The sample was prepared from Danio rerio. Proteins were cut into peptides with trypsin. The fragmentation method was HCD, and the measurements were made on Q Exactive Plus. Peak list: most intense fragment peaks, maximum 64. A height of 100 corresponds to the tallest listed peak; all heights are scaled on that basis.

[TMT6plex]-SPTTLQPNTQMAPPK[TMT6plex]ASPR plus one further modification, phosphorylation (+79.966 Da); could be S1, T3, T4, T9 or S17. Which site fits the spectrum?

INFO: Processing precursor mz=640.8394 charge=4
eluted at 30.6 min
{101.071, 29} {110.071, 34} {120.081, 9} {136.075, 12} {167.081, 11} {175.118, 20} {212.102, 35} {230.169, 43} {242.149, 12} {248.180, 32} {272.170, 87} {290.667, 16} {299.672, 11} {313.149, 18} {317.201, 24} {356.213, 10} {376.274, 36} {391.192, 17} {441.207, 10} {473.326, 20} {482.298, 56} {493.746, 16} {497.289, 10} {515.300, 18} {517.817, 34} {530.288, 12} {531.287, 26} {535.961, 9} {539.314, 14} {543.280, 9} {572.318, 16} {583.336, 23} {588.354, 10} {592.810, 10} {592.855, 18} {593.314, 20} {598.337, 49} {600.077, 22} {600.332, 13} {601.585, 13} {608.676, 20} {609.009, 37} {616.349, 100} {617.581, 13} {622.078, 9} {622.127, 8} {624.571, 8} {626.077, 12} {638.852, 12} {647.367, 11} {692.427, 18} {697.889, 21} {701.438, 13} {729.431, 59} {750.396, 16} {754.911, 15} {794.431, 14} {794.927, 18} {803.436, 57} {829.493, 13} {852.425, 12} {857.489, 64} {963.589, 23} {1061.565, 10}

Site: S17. Peptide: [TMT6plex]-SPTTLQPNTQMAPPK[TMT6plex]AS[Phospho]PR. Supporting ion data: y7++ at 531.287 and y7+ at 1061.565. Fit: S17, not T9. The ion evidence from y7++ at 531.287, b5+ at 729.431 and b6+ at 857.489 matches a modified S17 and not a modification on T4. A modification at S17 accounts for y7++ at 531.287, b5+ at 729.431 and b6+ at 857.489, whereas one at T3 does not.

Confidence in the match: very strong, 99%
Peak identities: 101.07 [imm(Q)] | 175.12 [y1+] | 212.10 [int(PN)] | 230.17 [whole tag] | 242.15 [int(LQ)] | 272.17 [y2+] | 313.15 [int(PNT)] | 317.20 [b1+] | 441.21 [int(QPNT)] | 482.30 [y7-H3PO4++] | 497.29 [b3-H2O+] | 515.30 [b3+] | 517.82 [y8-H3PO4++] | 531.29 [y7++] | 583.34 [y9-H3PO4++] | 588.35 [a4+] | 598.34 [b4-H2O+] | 616.35 [b4+] | 647.37 [y10-H3PO4++] | 697.89 [y11-H3PO4++] | 701.44 [a5+] | 729.43 [b5+] | 754.91 [y12-H3PO4++] | 803.44 [y13-H3PO4++] | 829.49 [a6+] | 852.43 [y13++] | 857.49 [b6+] | 963.59 [y7-H3PO4+] | 1061.57 [y7+]